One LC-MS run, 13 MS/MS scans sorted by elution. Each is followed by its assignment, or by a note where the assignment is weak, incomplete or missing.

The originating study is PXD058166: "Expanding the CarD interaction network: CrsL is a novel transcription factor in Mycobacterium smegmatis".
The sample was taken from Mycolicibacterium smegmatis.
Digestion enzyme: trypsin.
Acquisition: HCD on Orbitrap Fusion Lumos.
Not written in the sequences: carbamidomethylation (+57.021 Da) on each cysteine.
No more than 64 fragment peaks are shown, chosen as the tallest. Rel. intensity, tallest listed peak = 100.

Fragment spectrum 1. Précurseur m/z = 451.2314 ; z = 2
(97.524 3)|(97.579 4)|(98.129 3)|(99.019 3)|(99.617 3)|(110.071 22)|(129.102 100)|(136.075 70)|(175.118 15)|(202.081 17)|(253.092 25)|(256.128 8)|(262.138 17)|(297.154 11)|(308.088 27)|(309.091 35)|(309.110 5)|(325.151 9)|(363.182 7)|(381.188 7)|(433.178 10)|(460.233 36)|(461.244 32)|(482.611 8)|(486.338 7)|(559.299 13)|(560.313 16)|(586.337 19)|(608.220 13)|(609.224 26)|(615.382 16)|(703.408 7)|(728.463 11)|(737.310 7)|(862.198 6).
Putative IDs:
* ENVVPGMR [90%]
PTMs: none
Mass error: -0.5 ppm
Matched peaks: y_1 = 175.118 | y_3 = 363.182 | y_4 = 460.233 | y_5 = 559.299 | b_3-H2O = 325.151

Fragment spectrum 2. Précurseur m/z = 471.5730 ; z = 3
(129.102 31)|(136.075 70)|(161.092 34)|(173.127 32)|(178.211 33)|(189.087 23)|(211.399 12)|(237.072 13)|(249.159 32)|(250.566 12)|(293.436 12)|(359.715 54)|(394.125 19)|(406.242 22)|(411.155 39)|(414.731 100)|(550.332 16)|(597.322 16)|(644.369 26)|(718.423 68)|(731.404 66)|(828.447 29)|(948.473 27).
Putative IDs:
* TSLYDDPAFQKK [90%]
PTMs: none
Mass error: -0.8 ppm
Matched peaks: y_4 = 550.332 | y_6 = 718.423 | y_6++ = 359.715 | y_8 = 948.473 | b_2 = 189.087 | y_1-H2O = 129.102 | a_2 = 161.092 | int(YDD) = 394.125 | imm. Y = 136.075

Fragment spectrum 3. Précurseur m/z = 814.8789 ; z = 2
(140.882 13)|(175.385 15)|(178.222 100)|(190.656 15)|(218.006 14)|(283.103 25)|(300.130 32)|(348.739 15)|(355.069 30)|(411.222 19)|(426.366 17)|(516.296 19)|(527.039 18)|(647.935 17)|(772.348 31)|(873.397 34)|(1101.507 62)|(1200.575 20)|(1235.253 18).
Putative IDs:
* NGQEVDLTETMTYK [90%]
PTMs: none
Mass error: +2.0 ppm
Matched peaks: y_3 = 411.222 | y_6 = 772.348 | y_7 = 873.397 | y_9 = 1101.507 | y_10 = 1200.575 | b_3 = 300.130 | b_3-NH3 = 283.103

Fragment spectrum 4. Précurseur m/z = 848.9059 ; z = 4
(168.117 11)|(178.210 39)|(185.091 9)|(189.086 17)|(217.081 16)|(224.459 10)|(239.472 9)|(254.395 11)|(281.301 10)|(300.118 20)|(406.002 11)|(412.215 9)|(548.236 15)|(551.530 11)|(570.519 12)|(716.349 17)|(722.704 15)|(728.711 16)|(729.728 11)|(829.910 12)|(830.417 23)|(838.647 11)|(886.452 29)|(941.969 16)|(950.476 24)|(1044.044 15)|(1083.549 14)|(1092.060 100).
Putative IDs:
* SETFTTADDNQPSVQIQVYQGEREIASHNK [60%]
* other [40%]
Matched peaks: y_9 = 1083.549 | y_12++ = 716.349 | y_14++ = 829.910 | y_15++ = 886.452 | y_16++ = 950.476 | y_19++ = 1092.060 | b_2 = 217.081 | y_16-NH3++ = 941.969 | b_3-H2O = 300.118 | b_5-H2O = 548.236 | a_2 = 189.086 | int(PS) = 185.091 | int(QPSV) = 412.215 | y_14++ 13C = 830.417

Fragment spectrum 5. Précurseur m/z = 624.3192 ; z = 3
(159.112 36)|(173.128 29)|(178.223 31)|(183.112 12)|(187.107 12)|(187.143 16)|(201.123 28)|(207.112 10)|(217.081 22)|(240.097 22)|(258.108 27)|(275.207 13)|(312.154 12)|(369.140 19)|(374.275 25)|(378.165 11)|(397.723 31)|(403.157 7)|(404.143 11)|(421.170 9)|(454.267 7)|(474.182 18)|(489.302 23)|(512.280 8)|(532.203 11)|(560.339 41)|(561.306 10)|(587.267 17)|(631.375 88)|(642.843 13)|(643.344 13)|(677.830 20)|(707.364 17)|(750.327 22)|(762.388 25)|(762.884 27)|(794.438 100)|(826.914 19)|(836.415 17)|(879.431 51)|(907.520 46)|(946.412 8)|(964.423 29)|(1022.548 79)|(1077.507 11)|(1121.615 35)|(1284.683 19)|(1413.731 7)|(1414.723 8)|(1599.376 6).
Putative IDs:
* LSEQEYVDLYAADVKK [99%]
PTMs: none
Mass error: -0.1 ppm
Matched peaks: y_2 = 275.207 | y_3 = 374.275 | y_4 = 489.302 | y_5 = 560.339 | y_6 = 631.375 | y_7 = 794.438 | y_7++ = 397.723 | y_8 = 907.520 | y_8++ = 454.267 | y_9 = 1022.548 | y_10 = 1121.615 | y_10++ = 561.306 | y_11 = 1284.683 | y_11++ = 642.843 | y_12 = 1413.731 | y_12++ = 707.364 | y_15++ = 879.431 | b_2 = 201.123 | b_5 = 587.267 | b_6 = 750.327 | b_8 = 964.423 | b_9 = 1077.507 | y_13-H2O++ = 762.388 | y_13-NH3++ = 762.884 | y_14-H2O++ = 826.914 | b_2-H2O = 183.112 | b_3-H2O = 312.154 | b_8-H2O = 946.412 | a_2 = 173.128 | int(SE) = 217.081 | int(EQ-H2O) = 240.097 | int(EQ) = 258.108 | int(YVD) = 378.165 | int(QEY-H2O) = 403.157 | int(QEY) = 421.170 | int(SEQE) = 474.182 | y_11++ 13C = 643.344 | y_12 13C = 1414.723

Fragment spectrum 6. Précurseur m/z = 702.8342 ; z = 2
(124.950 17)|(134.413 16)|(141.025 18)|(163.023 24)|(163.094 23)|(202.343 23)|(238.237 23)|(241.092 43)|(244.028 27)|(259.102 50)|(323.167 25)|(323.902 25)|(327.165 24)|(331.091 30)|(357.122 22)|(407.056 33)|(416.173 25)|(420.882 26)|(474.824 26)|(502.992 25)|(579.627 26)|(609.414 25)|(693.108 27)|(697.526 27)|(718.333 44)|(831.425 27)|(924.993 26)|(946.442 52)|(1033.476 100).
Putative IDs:
* GNSLSDLDELGER [90%]
PTMs: none
Mass error: +0.7 ppm
Matched peaks: y_6 = 718.333 | y_8 = 946.442 | y_9 = 1033.476 | b_3 = 259.102 | b_3-H2O = 241.092

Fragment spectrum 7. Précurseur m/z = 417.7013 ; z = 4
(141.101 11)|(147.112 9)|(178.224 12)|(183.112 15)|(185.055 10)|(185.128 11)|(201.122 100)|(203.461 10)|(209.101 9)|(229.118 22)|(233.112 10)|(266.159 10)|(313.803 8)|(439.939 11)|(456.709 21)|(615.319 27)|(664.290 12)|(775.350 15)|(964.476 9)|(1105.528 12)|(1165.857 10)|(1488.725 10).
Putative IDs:
* DLIDDLAHCPAYHK [90%]
PTMs: only the fixed ones
Mass error: -0.7 ppm
Matched peaks: y_1 = 147.112 | y_5 = 615.319 | y_6 = 775.350 | y_7++ = 456.709 | b_2 = 229.118 | y_2-H2O = 266.159 | a_2 = 201.122 | int(LA) = 185.128 | int(AH) = 209.101

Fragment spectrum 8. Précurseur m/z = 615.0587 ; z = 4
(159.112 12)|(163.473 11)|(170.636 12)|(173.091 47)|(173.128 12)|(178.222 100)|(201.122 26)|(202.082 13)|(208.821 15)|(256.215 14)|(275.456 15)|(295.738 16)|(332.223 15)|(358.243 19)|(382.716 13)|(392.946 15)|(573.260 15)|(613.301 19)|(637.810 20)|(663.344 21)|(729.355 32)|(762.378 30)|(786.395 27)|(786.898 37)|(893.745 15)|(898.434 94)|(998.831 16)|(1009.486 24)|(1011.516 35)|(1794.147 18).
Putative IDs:
* TAVSNRWSTESNLIDAVEHTAR [90%]
PTMs: none
Mass error: +0.5 ppm
Matched peaks: y_5 = 613.301 | y_8 = 898.434 | y_9 = 1011.516 | y_12++ = 663.344 | y_19+++ = 729.355 | y_20+++ = 762.378 | b_2 = 173.091

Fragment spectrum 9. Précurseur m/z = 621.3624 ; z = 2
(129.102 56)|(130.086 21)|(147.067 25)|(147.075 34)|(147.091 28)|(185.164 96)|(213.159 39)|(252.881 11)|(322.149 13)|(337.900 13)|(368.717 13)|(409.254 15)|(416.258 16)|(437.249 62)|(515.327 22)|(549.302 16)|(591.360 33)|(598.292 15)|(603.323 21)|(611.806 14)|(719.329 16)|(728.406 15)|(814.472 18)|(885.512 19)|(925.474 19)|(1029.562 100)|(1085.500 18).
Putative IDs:
* VIGSADALVAAVR [90%]
PTMs: none
Mass error: -3.0 ppm
Matched peaks: y_4 = 416.258 | y_5 = 515.327 | y_8 = 814.472 | y_9 = 885.512 | y_11 = 1029.562 | b_2 = 213.159 | a_2 = 185.164

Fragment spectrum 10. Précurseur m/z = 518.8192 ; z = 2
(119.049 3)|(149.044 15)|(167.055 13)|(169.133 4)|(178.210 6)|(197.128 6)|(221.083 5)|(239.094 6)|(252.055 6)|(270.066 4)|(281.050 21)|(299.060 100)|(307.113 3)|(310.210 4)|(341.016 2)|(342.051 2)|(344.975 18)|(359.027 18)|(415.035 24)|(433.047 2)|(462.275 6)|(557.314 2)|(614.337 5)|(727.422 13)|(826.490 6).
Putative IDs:
* LPVLGPWVR [90%]
PTMs: none
Mass error: +0.9 ppm
Matched peaks: y_4 = 557.314 | y_5 = 614.337 | y_6 = 727.422 | y_7 = 826.490 | y_8++ = 462.275 | b_3 = 310.210

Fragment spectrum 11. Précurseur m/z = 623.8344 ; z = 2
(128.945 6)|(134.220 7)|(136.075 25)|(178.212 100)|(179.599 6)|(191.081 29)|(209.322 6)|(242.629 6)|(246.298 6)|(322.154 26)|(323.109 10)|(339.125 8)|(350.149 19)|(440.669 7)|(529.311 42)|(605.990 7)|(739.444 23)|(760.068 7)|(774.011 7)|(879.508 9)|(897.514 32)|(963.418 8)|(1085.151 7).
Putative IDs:
* YWGTPIPVWK [90%]
PTMs: none
Mass error: -0.3 ppm
Matched peaks: y_4 = 529.311 | y_6 = 739.444 | y_8 = 897.514 | b_2 = 350.149 | y_8-H2O = 879.508 | a_2 = 322.154 | imm. Y = 136.075

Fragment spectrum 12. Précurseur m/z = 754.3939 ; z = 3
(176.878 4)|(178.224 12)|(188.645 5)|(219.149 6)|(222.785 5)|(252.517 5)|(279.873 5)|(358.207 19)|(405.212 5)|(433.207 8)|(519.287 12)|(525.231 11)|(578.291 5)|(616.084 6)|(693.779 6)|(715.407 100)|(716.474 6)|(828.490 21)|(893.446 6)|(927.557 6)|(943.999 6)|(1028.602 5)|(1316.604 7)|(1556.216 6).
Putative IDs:
* VFGEPYVTPDGATVIPVSTVGR [90%]
PTMs: none
Mass error: -6.2 ppm
Matched peaks: y_5 = 519.287 | y_7 = 715.407 | y_7++ = 358.207 | y_8 = 828.490 | y_9 = 927.557 | y_10 = 1028.602 | b_4 = 433.207 | b_13-H2O = 1316.604 | a_2 = 219.149 | a_4 = 405.212

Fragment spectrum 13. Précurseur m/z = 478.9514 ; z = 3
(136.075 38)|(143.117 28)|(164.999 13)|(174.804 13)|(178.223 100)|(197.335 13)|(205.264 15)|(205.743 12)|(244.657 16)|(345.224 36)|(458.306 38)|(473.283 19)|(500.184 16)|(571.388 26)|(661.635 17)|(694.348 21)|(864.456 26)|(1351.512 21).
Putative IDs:
* GLSVHEAVALLLGR [90%]
PTMs: none
Mass error: -2.1 ppm
Matched peaks: y_3 = 345.224 | y_4 = 458.306 | y_5 = 571.388 | b_7 = 694.348 | b_9 = 864.456 | a_2 = 143.117